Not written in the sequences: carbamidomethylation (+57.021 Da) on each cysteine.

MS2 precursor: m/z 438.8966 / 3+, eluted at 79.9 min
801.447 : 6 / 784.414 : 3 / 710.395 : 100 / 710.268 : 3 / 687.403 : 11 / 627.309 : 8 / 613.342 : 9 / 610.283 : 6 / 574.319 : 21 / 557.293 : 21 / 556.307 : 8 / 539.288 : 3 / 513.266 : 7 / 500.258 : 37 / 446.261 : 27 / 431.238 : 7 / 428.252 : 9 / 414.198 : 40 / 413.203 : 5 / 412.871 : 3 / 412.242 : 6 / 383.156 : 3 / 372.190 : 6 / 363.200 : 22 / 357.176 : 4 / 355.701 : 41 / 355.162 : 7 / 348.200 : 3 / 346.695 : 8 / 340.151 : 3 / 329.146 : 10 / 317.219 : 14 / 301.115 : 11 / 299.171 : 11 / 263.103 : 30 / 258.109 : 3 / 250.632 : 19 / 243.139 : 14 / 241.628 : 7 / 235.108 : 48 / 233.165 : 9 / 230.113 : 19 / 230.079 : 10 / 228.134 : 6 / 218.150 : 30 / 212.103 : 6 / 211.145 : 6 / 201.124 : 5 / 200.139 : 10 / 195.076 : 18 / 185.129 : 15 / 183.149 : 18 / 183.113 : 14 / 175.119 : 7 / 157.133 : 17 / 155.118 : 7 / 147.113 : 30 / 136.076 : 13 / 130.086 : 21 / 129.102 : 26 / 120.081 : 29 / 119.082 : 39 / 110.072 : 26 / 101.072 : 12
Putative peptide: TQDFIPIHTSR
How sure: high
Elemental formula: C58H91N17O18 | Error: -3.7 ppm | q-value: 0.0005 | Neutral mass: 1313.668 Da | Residues the ladder does not order: T1-Q2, D3-F4, T9-S10
Peak labels: imm Q (101.072), imm H (110.072), imm F (120.081), y1 (175.119), b2-18 (212.103), b2 (230.113), y4-18^2 (241.628), y4^2 (250.632), y6-18^2 (346.695), int. PIH (348.200), y6^2 (355.701), y3 (363.200), y7^2 (412.242), y4 (500.258), y5 (613.342), y6 (710.395)
Likely co-fragmented peptide: LANDVNLQEVAK, charge 3, m/z 438.57; its peaks: y1 (147.113), b2 (185.129), y2 (218.150), b3 (299.171), y3 (317.219), b4 (414.198), y4 (446.261), b5 (513.266), y5 (574.319), b6 (627.309), y6 (687.403), y7 (801.447)

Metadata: Proteolysis: trypsin.